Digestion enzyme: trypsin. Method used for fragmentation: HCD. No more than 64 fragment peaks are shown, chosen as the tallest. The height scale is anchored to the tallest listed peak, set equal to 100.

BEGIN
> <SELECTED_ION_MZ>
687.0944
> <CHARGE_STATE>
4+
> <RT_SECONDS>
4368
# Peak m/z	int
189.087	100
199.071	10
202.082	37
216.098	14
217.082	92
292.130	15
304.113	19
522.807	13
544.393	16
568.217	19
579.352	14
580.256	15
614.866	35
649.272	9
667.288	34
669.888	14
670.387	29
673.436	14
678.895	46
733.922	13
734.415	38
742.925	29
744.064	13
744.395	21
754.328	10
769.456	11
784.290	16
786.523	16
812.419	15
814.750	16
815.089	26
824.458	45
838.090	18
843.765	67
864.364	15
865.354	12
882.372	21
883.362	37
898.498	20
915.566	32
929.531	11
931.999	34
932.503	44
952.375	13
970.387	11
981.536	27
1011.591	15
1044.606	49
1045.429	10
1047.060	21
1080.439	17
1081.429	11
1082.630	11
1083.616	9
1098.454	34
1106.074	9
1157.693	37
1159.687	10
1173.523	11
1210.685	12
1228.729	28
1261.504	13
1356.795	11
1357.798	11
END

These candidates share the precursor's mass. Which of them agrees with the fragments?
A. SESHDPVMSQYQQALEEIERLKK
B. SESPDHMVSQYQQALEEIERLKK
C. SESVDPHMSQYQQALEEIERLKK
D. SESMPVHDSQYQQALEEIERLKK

Best fit: B
Matched b and y ions stand at 24 for A, 27 for B, 23 for C and 23 for D.

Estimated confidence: 99%
Annotated peaks:
544.39  y4
673.44  y5
786.52  y6
915.57  y7
1044.61  y8
522.81  y8++
1157.69  y9
579.35  y9++
1228.73  y10
614.87  y10++
1356.80  y11
678.90  y11++
742.93  y12++
824.46  y13++
932.00  y15++
981.54  y16++
1047.06  y17++
744.06  y18+++
814.75  y20+++
843.77  y21+++
217.08  b2
304.11  b3
784.29  b7
883.36  b8
970.39  b9
1098.45  b10
1261.50  b11
669.89  y11-H2O++
670.39  y11-NH3++
733.92  y12-H2O++
734.42  y12-NH3++
199.07  b2-H2O
865.35  b8-H2O
952.38  b9-H2O
1080.44  b10-H2O
1081.43  b10-NH3
189.09  a2
216.10  SQ internal
292.13  QY internal
580.26  PDHMV internal
667.29  PDHMVS internal
744.40  y18+++ M+1
815.09  y20+++ M+1
932.50  y15++ M+1
1357.80  y11 M+1